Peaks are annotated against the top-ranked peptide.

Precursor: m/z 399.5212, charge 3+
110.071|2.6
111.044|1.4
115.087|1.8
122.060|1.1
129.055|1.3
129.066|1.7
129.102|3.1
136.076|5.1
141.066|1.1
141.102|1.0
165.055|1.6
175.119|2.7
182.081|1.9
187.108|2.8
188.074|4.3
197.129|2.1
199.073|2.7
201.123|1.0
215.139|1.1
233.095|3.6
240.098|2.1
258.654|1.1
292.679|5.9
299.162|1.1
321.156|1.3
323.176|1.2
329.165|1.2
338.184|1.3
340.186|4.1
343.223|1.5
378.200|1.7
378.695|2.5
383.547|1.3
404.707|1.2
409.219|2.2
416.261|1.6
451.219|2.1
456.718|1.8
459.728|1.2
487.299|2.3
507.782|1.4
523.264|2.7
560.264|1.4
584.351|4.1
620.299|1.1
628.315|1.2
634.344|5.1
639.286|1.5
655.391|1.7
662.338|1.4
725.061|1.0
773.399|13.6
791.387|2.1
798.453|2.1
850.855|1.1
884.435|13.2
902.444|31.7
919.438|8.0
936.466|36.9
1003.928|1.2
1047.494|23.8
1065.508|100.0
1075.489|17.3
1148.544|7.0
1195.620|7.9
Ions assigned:
182.081 → y1
338.184 → y2
409.219 → y3
523.264 → y4
340.186 → y5++
404.707 → y6++
936.466 → y7
1065.508 → y8
321.156 → y2-NH3
662.338 → y5-NH3
791.387 → y6-NH3
919.438 → y7-NH3
459.728 → y7-H2O++
1047.494 → y8-H2O
233.095 → a2
136.076 → Imm-Y
Top candidate: MEQERNARY - high
Mods: none | Formula: C48H77N17O17S | Precursor mass error: +1.1 ppm | Explained intensity: 53% | Bonds covered: 8 of 8 | Protein match: Protein-tyrosine kinase 2-beta (PTK2B, Q14289) | Residues: 691-699 | Precursor neutral mass: 1195.542 Da | Order not fixed by the main ion series: none

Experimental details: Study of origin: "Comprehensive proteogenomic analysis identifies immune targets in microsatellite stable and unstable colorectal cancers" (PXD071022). Biological source: Homo sapiens. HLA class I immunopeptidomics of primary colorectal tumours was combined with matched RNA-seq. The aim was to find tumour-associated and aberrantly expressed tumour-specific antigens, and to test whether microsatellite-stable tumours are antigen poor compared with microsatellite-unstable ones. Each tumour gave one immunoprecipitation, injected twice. Sample details: material: primary tumor tissue (colon); clinical group: colorectal adenocarcinoma; extract: HLA class I peptides (W6/32 immunoprecipitation). There was no protease digestion in this experiment. The data come from Orbitrap Ascend.